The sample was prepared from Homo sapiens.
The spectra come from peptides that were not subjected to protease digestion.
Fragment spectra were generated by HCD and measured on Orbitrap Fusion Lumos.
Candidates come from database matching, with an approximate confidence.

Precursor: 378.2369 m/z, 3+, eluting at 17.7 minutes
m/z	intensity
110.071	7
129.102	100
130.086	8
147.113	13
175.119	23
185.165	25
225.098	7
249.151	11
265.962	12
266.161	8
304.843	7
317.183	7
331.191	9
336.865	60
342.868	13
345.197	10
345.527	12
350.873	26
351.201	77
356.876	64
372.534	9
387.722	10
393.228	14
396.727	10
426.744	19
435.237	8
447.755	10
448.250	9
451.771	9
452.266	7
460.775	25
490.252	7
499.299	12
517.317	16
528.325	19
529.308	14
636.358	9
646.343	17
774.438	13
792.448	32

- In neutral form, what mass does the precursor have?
  Computed: 1131.689 Da. Method: (m/z − 1.00728) × 3.

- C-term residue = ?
  Residue: lysine (K).

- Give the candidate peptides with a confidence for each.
  VLKGVHSHKK (confident)

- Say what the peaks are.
  129.10  y1-H2O
792.45  y7
185.17  a2
460.78  y8(2+)
517.32  y9(2+)
774.44  y7-H2O
147.11  y1
499.30  y4
387.72  y7-H2O(2+)
396.73  y7(2+)
636.36  y5
451.77  y8-H2O(2+)
130.09  y1-NH3
452.27  y8-NH3(2+)
490.25  int(HSHK)
110.07  H immonium

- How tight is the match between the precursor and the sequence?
  Computed m/z 378.2365, giving +1.1 ppm error.

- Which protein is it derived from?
  Large ribosomal subunit protein uL23 (RPL23A, P62750), residues 28 to 37.